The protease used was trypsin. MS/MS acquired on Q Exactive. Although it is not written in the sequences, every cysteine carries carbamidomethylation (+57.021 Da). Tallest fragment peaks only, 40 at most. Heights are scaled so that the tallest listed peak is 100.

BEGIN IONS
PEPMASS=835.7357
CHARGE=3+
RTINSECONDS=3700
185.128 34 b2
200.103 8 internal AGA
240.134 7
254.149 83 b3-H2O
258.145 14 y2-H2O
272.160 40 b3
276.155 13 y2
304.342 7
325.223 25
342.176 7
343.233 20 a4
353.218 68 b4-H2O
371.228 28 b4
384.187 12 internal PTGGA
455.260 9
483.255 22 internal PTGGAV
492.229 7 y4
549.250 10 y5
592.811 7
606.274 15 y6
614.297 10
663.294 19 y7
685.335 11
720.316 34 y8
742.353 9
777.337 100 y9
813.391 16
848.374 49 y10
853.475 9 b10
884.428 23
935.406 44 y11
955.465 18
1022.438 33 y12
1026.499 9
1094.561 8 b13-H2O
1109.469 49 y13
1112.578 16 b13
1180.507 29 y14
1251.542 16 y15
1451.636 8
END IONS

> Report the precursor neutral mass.
First m/z − 1.00728, then × 3: 2504.185 Da.

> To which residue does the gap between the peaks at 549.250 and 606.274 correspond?
The residue mass of glycine (G) is 57.021, which matches the gap of 57.024.

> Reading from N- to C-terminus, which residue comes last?
K, lysine.

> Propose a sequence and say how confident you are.
LASVPTGGAVMAGAAAASSSAGGGGGSEEK
Confidence in the match: 0.99

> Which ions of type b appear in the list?
b2, b3, b4, b10 and b13.

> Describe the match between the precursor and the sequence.
Calculated m/z 835.7344 implies an error of +1.6 ppm.

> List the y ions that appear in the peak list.
y2, y4, y5, y6, y7, y8, y9, y10, y11, y12, y13, y14 and y15.